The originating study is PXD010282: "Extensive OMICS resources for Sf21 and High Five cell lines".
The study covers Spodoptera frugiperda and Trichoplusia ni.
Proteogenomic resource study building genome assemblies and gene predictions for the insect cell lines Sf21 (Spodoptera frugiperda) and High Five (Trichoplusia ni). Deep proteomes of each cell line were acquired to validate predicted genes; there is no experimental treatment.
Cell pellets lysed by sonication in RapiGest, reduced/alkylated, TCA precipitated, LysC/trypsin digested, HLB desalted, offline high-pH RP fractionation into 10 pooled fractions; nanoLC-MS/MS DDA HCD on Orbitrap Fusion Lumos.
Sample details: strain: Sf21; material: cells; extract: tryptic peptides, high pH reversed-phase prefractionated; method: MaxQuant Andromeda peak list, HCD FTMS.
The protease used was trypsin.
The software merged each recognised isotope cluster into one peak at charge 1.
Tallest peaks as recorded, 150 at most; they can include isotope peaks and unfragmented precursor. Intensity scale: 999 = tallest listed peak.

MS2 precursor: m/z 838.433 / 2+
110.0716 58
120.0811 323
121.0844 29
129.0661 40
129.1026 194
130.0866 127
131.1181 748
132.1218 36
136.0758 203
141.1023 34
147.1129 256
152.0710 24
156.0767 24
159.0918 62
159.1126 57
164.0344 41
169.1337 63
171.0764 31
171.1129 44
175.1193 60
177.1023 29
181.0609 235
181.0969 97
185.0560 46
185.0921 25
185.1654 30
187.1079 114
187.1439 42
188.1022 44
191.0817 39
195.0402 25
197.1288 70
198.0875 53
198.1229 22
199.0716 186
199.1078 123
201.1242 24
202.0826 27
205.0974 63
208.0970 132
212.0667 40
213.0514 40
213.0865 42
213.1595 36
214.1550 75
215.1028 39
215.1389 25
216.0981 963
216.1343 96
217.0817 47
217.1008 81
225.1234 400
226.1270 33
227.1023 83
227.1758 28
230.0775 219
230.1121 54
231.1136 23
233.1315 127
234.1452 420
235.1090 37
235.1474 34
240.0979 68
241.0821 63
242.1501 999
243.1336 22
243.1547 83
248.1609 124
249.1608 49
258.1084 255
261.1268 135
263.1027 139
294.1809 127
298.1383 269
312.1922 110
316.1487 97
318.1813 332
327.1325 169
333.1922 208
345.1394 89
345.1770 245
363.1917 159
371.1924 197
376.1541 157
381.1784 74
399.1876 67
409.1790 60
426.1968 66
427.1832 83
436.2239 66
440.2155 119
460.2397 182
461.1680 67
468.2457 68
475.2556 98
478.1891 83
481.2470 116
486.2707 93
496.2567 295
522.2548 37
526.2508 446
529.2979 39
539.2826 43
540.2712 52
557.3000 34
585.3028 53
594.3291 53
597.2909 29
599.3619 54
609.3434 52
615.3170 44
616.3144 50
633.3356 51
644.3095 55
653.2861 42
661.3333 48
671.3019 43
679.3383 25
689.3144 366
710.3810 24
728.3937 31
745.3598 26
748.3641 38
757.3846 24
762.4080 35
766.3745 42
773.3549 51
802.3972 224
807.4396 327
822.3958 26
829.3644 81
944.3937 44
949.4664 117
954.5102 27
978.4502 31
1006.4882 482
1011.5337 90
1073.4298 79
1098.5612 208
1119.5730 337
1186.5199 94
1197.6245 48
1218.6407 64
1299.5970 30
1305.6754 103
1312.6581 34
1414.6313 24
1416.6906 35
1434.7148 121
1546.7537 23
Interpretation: LQESVLGFLYYESK (0.99)
Intensity explained: 44%; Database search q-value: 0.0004; From protein: UDP-glucosyltransferase 2 (LOC118277906, A0A9R0DZW3); Taxon: Spodoptera frugiperda
Ions assigned:
mz,ion
147.1129,y_1
234.1452,y_2
363.1917,y_3
526.2508,y_4
689.3144,y_5
802.3972,y_6
949.4664,y_7
1006.4882,y_8
1119.5730,y_9
1218.6407,y_10
1305.6754,y_11
1434.7148,y_12
242.1501,b_2
371.1924,b_3
129.1026,y_1-H2O
130.0866,y_1-NH3
216.1343,y_2-H2O
345.1770,y_3-H2O
671.3019,y_5-H2O
225.1234,b_2-NH3
440.2155,b_4-H2O
539.2826,b_5-H2O
540.2712,b_5-NH3
214.1550,a_2
298.1383,int ESV-H2O
316.1487,int ESV
318.1813,int LGF
327.1325,int QES-H2O
345.1394,int QES
481.2470,int GFLY
120.0811,F immonium
136.0758,Y immonium
121.0844,F immonium M+1
226.1270,b_2-NH3 M+1
235.1474,y_2 M+1
243.1547,b_2 M+1